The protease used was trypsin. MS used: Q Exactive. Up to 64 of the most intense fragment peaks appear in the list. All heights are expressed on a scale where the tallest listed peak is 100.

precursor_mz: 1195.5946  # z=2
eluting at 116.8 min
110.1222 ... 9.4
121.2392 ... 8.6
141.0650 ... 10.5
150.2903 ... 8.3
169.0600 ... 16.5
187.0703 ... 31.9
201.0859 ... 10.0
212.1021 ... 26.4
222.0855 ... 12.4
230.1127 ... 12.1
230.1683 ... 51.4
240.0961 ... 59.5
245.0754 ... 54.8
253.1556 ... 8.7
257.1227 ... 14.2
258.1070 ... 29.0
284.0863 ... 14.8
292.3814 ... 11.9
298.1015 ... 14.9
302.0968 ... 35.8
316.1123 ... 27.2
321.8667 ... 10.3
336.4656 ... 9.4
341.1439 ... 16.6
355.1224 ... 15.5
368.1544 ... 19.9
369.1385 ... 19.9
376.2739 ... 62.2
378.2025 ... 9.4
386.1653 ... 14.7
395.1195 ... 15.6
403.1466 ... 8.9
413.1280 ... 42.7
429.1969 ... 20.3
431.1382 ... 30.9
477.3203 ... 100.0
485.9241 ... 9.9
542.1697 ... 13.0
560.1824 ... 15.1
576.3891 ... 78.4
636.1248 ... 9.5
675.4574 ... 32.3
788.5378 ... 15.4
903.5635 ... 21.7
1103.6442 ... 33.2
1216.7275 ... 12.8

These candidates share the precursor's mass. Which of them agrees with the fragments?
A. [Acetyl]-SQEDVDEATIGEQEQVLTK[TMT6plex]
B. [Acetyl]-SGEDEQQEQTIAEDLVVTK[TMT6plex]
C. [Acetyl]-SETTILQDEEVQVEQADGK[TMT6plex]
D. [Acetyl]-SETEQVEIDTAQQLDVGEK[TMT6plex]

B, sequence [Acetyl]-SGEDEQQEQTIAEDLVVTK[TMT6plex]. Count the b and y ions that match: 3 for A, 12 for B, 1 for C and 1 for D.

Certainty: very strong, 99%
Assigned peaks: b2-H2O = 169.06, b2 = 187.07, AE internal = 201.09, QT-H2O internal = 212.10, QT internal = 230.11, cleaved tag = 230.17, EQ-H2O internal = 240.10, ED internal = 245.08, QQ internal = 257.12, EQ internal = 258.11, GED-H2O internal = 284.09, b3-H2O = 298.10, GED internal = 302.10, b3 = 316.11, EQQ-H2O internal = 368.15, y1 = 376.27, EQQ internal = 386.17, a4 = 403.15, b4-H2O = 413.13, IAED internal = 429.20, b4 = 431.14, y2 = 477.32, b5-H2O = 542.17, b5 = 560.18, y3 = 576.39, y4 = 675.46, y5 = 788.54, y6 = 903.56, y8 = 1103.64, y9 = 1216.73